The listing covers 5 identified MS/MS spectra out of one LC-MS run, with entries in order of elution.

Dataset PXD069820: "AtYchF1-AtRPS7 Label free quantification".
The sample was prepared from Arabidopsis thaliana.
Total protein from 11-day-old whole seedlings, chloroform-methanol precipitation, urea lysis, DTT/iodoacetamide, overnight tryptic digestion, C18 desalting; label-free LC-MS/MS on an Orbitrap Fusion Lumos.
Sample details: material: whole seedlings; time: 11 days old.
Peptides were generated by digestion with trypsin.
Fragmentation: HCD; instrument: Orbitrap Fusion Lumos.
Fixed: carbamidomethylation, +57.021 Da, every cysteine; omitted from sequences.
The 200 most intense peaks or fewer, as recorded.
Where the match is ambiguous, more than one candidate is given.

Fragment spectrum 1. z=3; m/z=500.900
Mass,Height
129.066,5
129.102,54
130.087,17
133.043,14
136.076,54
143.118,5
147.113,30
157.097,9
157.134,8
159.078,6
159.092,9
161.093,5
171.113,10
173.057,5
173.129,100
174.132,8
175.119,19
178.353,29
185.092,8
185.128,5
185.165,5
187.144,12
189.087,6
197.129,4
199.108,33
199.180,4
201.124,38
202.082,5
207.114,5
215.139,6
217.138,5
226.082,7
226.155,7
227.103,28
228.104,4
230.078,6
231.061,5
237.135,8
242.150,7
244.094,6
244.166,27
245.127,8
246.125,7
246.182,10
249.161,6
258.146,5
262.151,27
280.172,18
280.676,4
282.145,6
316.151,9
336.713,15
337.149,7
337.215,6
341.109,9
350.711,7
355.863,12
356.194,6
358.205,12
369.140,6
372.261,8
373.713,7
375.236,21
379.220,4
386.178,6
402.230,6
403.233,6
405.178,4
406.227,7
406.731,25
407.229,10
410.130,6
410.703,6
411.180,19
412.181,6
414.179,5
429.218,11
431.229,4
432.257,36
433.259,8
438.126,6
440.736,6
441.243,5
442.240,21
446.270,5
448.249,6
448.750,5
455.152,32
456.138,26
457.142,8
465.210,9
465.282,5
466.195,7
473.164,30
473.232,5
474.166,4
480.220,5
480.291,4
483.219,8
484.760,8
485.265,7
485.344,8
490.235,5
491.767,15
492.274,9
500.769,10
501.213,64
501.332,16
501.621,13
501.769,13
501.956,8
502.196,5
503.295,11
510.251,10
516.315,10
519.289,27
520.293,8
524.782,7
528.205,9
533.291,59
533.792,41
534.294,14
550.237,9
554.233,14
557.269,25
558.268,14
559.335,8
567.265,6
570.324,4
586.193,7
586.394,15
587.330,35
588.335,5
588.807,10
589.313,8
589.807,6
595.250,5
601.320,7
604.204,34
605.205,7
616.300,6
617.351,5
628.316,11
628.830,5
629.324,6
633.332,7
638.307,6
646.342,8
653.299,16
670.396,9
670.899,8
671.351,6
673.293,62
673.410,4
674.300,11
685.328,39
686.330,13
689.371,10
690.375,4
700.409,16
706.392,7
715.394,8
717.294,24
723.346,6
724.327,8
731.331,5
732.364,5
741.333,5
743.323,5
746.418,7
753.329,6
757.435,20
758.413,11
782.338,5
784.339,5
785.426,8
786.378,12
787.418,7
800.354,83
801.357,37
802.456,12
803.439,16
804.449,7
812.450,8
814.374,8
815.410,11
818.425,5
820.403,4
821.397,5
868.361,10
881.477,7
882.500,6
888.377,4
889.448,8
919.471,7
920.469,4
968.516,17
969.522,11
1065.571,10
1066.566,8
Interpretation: SWHVGADDNSGLSR
Chance of being right: 90%
Intensity explained: 10%; Precursor neutral mass: 1499.678 Da; Stretches of unproven order: S1-H3
Peak annotations: 159.09 -> W immonium, 175.12 -> y1, 245.13 -> y2-NH3, 246.13 -> a2, 262.15 -> y2, 358.21 -> y3-NH3, 375.24 -> y3, 411.18 -> b3, 412.18 -> b3+i, 432.26 -> y4, 433.26 -> y4+i, 510.25 -> b4, 519.29 -> y5, 520.29 -> y5+i, 567.27 -> b5, 616.30 -> y6-NH3, 633.33 -> y6, 638.31 -> b6, 731.33 -> y7-NH3, 753.33 -> b7, 868.36 -> b8

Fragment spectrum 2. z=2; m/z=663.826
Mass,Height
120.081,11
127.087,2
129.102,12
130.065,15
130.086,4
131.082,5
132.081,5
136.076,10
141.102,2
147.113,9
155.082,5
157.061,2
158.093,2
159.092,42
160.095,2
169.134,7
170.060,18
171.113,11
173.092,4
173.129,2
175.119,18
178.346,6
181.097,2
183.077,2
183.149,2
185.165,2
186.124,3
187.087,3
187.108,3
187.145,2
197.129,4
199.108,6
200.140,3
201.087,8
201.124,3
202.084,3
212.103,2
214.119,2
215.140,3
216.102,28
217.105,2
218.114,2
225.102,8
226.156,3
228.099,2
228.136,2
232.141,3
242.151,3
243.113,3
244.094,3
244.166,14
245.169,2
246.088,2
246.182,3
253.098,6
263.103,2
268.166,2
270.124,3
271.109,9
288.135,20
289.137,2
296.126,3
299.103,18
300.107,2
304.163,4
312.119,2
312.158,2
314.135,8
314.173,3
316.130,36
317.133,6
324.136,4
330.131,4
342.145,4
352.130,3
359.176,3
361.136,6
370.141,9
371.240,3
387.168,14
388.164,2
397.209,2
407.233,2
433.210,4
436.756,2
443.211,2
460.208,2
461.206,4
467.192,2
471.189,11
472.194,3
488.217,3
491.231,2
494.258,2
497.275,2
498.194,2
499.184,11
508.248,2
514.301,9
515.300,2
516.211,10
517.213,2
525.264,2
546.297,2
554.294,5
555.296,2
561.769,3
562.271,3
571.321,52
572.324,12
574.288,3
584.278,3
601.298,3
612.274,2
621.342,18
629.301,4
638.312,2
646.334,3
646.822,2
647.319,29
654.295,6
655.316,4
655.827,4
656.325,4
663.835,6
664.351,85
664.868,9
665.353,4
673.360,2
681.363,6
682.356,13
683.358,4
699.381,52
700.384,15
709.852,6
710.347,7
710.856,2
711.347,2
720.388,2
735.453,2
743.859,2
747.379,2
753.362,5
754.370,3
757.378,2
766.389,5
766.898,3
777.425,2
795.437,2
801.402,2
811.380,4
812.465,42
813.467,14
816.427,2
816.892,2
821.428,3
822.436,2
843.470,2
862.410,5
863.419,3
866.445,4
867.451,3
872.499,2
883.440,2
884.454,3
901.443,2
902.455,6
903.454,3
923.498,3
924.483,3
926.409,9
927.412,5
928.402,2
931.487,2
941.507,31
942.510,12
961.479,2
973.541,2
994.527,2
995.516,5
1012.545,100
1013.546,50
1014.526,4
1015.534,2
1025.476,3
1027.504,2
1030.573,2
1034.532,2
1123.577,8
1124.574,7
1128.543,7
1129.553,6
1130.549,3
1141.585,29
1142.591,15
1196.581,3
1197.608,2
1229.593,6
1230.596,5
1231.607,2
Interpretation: PTDFLVCSYPK
Chance of being right: 90%
Intensity explained: 12%; Precursor neutral mass: 1325.637 Da; Stretches of unproven order: none
Peak annotations: 120.08 -> F immonium, 129.10 -> y1-H2O, 130.09 -> y1-NH3, 136.08 -> Y immonium, 147.11 -> y1, 171.11 -> a2, 181.10 -> b2-H2O, 199.11 -> b2, 226.16 -> y2-H2O, 244.17 -> y2, 245.17 -> y2+i, 296.13 -> b3-H2O, 314.14 -> b3, 407.23 -> y3, 433.21 -> a4, 461.21 -> b4, 494.26 -> y4, 546.30 -> a5, 574.29 -> b5, 654.30 -> y5, 655.32 -> prec-NH3^2, 673.36 -> b6, 753.36 -> y6, 754.37 -> y6+i, 866.45 -> y7, 867.45 -> y7+i, 1128.54 -> y9, 1129.55 -> y9+i, 1130.55 -> y9+2i, 1229.59 -> y10, 1230.60 -> y10+i, 1231.61 -> y10+2i

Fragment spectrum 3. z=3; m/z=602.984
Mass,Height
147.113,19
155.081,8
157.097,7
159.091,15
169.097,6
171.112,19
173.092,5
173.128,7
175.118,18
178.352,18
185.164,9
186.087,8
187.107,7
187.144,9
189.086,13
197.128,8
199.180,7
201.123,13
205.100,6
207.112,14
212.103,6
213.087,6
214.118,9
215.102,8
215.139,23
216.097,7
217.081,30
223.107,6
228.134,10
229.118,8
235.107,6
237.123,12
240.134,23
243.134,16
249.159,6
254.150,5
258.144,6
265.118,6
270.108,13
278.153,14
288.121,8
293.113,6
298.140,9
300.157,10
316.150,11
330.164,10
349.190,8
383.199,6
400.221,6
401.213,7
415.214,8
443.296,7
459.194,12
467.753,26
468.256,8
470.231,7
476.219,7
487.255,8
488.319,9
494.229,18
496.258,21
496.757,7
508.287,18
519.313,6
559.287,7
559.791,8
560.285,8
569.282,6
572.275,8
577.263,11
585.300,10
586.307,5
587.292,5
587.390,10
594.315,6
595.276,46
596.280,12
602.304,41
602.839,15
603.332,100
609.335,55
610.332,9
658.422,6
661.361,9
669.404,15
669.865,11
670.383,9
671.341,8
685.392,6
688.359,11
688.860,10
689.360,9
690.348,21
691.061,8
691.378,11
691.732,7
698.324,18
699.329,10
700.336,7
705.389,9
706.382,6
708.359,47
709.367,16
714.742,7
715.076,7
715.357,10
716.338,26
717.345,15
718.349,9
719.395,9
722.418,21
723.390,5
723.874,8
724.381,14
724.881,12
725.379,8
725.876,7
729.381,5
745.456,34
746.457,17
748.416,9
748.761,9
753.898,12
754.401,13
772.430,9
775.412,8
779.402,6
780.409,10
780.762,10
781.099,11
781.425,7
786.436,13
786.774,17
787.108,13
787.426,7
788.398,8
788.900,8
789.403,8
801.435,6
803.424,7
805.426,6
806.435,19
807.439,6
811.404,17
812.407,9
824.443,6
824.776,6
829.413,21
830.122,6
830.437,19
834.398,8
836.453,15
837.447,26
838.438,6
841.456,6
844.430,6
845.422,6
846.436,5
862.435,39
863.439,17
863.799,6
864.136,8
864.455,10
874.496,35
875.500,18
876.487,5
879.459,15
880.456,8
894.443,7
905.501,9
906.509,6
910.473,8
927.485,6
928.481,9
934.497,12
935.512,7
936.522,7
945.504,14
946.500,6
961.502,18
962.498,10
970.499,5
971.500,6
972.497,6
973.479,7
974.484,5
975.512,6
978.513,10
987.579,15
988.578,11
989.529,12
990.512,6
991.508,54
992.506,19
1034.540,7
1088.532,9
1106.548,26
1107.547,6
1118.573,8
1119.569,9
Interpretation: EKPTMELVK(carb)LTSEMK
Chance of being right: 90%
Intensity explained: 22%; Precursor neutral mass: 1805.930 Da; Stretches of unproven order: E1-K2, P3-M5, E6-L7, S12-E13
Peak annotations: 147.11 -> y1, 169.10 -> b3-H2O^2, 240.13 -> b2-H2O, 258.14 -> b2, 278.15 -> y2, 298.14 -> y5^2, 415.21 -> b7^2, 459.19 -> int(PTME), 476.22 -> y4-H2O, 494.23 -> y4, 559.29 -> a5, 569.28 -> b5-H2O, 572.28 -> int(PTMEL), 577.26 -> y5-H2O, 587.29 -> b5, 595.28 -> y5, 596.28 -> y5+i, 671.34 -> int(PTMELV), 690.35 -> y6-H2O, 698.32 -> b6-H2O, 699.33 -> b6-H2O+i, 700.34 -> b6-H2O+2i, 708.36 -> y6, 709.37 -> y6+i, 811.40 -> b7-H2O, 812.41 -> b7-H2O+i, 829.41 -> b7, 830.44 -> y14-H2O^2, 862.44 -> y7-NH3, 863.44 -> y7-NH3+i, 879.46 -> y7, 880.46 -> y7+i, 910.47 -> b8-H2O, 928.48 -> b8, 961.50 -> y8-NH3, 962.50 -> y8-NH3+i

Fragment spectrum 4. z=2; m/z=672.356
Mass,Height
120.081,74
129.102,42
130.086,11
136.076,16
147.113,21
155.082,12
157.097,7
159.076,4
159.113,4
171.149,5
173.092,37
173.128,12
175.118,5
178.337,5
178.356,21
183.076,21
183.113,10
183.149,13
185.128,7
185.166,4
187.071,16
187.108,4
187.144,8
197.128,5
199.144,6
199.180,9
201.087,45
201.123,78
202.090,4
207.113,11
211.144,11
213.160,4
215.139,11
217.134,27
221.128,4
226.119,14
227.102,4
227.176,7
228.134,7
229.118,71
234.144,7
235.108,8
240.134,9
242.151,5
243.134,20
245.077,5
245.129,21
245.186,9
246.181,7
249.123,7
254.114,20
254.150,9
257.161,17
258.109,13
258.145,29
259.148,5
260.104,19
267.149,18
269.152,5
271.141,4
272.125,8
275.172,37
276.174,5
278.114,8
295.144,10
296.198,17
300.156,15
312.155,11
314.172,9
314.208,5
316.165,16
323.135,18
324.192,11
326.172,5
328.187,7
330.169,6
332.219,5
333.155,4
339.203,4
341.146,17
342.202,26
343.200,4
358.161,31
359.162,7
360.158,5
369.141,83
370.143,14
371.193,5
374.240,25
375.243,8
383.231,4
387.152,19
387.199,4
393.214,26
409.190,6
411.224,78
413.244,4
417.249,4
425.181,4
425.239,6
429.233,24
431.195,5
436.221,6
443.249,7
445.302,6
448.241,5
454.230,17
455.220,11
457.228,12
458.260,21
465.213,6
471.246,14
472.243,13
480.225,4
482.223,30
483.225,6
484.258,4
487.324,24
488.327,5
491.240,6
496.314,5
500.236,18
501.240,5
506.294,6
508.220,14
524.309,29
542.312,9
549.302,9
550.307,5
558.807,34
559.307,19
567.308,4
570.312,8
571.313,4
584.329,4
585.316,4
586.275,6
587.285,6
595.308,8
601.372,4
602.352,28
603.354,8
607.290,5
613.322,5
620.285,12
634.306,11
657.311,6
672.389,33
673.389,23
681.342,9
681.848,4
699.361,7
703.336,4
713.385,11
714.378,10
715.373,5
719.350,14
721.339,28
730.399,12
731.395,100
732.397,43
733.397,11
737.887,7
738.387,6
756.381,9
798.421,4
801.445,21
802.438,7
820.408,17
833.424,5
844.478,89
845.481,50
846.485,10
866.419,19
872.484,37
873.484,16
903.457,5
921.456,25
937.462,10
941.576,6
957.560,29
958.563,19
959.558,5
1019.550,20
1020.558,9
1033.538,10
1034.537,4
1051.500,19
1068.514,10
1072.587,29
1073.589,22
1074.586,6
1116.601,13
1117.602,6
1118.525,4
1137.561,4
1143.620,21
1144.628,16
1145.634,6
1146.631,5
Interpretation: EAADLIEDLVQK
Chance of being right: 99%
Intensity explained: 41%; Precursor neutral mass: 1342.697 Da; Stretches of unproven order: E1-A2
Peak annotations: 129.10 -> y1-H2O, 130.09 -> y1-NH3, 147.11 -> y1, 173.09 -> a2, 183.08 -> b2-H2O, 201.09 -> b2, 202.09 -> b2+i, 254.11 -> b3-H2O, 257.16 -> y2-H2O, 258.11 -> int(AAD), 258.15 -> y2-NH3, 259.15 -> y2-NH3+i, 272.13 -> b3, 275.17 -> y2, 276.17 -> y2+i, 300.16 -> int(ADL), 328.19 -> int(DLV), 342.20 -> int(DLI), 358.16 -> int(IED), 359.16 -> int(IED)+i, 369.14 -> b4-H2O, 370.14 -> b4-H2O+i, 371.19 -> int(AADL), 374.24 -> y3, 375.24 -> y3+i, 387.15 -> b4, 457.23 -> int(EDLV), 471.25 -> int(DLIE), 472.24 -> a5, 482.22 -> b5-H2O, 483.23 -> b5-H2O+i, 487.32 -> y4, 488.33 -> y4+i, 500.24 -> b5, 501.24 -> b5+i, 595.31 -> b6-H2O, 602.35 -> y5, 603.35 -> y5+i, 613.32 -> b6, 713.39 -> y6-H2O, 731.40 -> y6, 732.40 -> y6+i, 733.40 -> y6+2i, 844.48 -> y7, 845.48 -> y7+i, 846.49 -> y7+2i, 957.56 -> y8, 958.56 -> y8+i, 959.56 -> y8+2i, 1072.59 -> y9, 1073.59 -> y9+i, 1074.59 -> y9+2i, 1143.62 -> y10, 1144.63 -> y10+i, 1145.63 -> y10+2i, 1146.63 -> y10+3i

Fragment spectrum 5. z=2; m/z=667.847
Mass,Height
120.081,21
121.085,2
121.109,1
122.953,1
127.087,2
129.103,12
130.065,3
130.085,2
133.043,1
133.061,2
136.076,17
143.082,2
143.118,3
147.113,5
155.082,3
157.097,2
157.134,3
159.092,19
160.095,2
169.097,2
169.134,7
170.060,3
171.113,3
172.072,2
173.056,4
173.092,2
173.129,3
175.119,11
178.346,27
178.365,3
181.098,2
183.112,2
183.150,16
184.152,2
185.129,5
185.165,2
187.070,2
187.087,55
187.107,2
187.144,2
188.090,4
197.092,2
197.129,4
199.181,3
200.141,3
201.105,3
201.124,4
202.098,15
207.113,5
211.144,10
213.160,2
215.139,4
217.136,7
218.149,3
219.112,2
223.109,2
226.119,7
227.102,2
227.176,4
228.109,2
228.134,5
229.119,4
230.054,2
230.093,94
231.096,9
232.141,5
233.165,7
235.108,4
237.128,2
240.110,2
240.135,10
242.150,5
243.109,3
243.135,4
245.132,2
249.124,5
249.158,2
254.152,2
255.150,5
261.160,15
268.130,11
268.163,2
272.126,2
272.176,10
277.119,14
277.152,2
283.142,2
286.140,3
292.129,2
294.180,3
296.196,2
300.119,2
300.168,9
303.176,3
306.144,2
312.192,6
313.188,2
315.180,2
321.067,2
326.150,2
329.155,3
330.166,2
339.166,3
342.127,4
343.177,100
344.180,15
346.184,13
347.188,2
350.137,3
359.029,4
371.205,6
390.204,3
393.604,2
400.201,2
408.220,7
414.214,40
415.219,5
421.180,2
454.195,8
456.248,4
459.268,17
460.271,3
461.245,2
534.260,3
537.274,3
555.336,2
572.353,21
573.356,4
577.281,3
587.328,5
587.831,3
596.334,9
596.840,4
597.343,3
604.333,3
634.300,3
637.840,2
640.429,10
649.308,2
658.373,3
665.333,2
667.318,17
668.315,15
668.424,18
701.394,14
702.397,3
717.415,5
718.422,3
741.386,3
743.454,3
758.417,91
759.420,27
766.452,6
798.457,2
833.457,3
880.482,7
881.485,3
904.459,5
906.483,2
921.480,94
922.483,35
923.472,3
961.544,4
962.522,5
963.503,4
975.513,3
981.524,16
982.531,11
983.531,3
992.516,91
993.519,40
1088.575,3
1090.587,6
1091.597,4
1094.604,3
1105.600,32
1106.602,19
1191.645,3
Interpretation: (carb)-WLAYGEIINGR
Chance of being right: 90%
Intensity explained: 58%; Precursor neutral mass: 1333.679 Da; Stretches of unproven order: none
Peak annotations: 136.08 -> Y immonium, 157.13 -> int(LA-CO), 159.09 -> W immonium, 160.10 -> W immonium+i, 172.07 -> int(NG), 175.12 -> y1, 185.13 -> int(LA), 187.07 -> int(GE), 199.18 -> int(II-CO), 200.14 -> int(IN-CO), 202.10 -> a1, 207.11 -> int(AY-CO), 215.14 -> int(EI-CO), 227.18 -> int(II), 228.13 -> int(IN), 230.09 -> b1, 231.10 -> b1+i, 232.14 -> y2, 235.11 -> int(AY), 243.14 -> int(EI), 292.13 -> int(AYG), 315.18 -> a2, 329.16 -> y3-NH3, 343.18 -> b2, 344.18 -> b2+i, 346.18 -> y3, 347.19 -> y3+i, 350.14 -> int(YGE), 414.21 -> b3, 415.22 -> b3+i, 459.27 -> y4, 460.27 -> y4+i, 461.25 -> y8^2, 572.35 -> y5, 573.36 -> y5+i, 577.28 -> b4, 634.30 -> b5, 701.39 -> y6, 702.40 -> y6+i, 741.39 -> y7-NH3, 758.42 -> y7, 759.42 -> y7+i, 904.46 -> y8-NH3, 921.48 -> y8, 922.48 -> y8+i, 992.52 -> y9, 993.52 -> y9+i, 1088.58 -> y10-NH3, 1105.60 -> y10, 1106.60 -> y10+i